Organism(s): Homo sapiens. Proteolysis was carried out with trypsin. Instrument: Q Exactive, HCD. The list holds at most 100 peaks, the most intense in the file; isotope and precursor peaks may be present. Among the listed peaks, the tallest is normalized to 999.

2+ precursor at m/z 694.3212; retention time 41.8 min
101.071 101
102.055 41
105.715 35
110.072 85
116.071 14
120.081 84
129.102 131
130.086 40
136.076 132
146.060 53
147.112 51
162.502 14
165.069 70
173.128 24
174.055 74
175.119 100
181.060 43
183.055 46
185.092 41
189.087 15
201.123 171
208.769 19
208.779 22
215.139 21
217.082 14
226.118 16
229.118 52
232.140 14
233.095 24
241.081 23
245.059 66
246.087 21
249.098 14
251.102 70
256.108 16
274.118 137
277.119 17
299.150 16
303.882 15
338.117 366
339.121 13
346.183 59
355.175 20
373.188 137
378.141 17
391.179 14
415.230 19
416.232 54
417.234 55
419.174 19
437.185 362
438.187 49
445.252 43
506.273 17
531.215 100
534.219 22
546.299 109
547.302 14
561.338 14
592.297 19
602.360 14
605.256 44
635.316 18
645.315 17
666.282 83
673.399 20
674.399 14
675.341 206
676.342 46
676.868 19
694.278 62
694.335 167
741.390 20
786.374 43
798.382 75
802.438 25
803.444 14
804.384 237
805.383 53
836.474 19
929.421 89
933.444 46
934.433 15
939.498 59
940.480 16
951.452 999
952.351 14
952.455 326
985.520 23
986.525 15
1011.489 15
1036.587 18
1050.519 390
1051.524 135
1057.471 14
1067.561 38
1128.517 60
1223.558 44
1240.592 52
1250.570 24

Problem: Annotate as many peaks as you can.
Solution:
- y1 +R, 175.119
- y2 +G, 232.140
- y3 +N, 346.183
- y4 +V, 445.252
- y5 +T, 546.299
- y6 +E, 675.341
- y7 +E, 804.384
- y8 +F, 951.452
- y9 +V, 1050.519
- y10 +W(+3.99), 1240.592
- b2 +M(+15.99)W(+3.99), 338.117
- b3 +V, 437.185
- y7-H2O, 786.374
- y8-H2O, 933.444
- y8-NH3, 934.433
- y10-NH3, 1223.558
- b2-CH4SO, 274.118
- b3-CH4SO, 373.188
- b3-H2O, 419.174
- TV-CO internal, 173.128
- TV internal, 201.123
- FE internal, 277.119
- imm(E), 102.055
- imm(F), 120.081
- b2 iso1, 339.121
- b3 iso1, 438.187
- y5 iso1, 547.302
- y6 iso1, 676.342
- y7 iso1, 805.383
- y8 iso1, 952.455
- y9 iso1, 1051.524

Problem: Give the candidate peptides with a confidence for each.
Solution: M(+15.99)W(+3.99)VFEETVNGR
Assignment confidence: highly likely
Alternatives: none